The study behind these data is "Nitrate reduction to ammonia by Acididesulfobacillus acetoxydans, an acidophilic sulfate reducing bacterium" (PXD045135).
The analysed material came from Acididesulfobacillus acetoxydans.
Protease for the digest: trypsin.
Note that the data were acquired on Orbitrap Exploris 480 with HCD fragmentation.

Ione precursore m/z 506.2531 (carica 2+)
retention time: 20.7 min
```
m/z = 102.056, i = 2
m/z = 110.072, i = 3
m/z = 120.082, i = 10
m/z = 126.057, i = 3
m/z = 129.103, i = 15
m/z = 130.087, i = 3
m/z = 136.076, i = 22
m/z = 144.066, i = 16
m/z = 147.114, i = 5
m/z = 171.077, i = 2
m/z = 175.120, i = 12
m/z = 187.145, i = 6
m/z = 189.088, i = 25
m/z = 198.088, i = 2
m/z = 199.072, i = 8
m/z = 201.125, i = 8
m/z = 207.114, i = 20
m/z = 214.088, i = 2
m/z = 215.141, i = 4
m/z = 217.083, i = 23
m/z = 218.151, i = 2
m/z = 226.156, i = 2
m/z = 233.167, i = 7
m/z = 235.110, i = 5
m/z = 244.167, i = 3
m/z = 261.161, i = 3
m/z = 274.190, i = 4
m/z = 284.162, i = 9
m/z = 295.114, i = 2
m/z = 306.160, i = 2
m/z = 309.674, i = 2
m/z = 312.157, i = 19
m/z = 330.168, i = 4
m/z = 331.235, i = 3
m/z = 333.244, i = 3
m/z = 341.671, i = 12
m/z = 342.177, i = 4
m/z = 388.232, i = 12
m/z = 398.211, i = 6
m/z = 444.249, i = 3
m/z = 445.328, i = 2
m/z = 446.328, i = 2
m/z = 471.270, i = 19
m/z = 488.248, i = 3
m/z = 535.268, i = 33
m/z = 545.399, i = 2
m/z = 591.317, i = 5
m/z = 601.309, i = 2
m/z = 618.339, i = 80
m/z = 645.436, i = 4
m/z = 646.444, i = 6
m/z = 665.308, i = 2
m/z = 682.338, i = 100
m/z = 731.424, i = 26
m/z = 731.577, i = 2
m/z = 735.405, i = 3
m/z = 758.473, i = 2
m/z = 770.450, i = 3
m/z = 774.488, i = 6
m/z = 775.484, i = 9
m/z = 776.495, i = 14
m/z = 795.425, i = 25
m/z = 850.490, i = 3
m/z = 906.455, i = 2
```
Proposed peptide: DTIFM[Oxidation]NVR, 99%
Modified residues: oxidation on M5
Formula: C43H70N12O14S
Calculated mass: 1010.4855 Da
Bonds covered: 6 of 7
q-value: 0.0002
Protein: Stage IV sporulation protein A (DEACI_2607, A0A8S0Y3G1)
Neutral mass: 1010.492 Da
Interpreted peaks:
  120.08 Imm-F
  175.12 y1
  187.15 int. TI-CO
  189.09 a2
  199.07 b2-H2O
  215.14 int. TI
  217.08 b2
  233.17 int. IF-CO
  261.16 int. IF
  274.19 y2
  295.11 int. FM[Oxidation]
  309.67 y5-CH4SO^2
  312.16 b3-H2O
  330.17 b3
  341.67 y5^2
  388.23 y3
  398.21 y6^2
  471.27 y4-CH4SO
  535.27 y4
  618.34 y5-CH4SO
  665.31 y5-NH3
  682.34 y5
  731.42 y6-CH4SO
  795.43 y6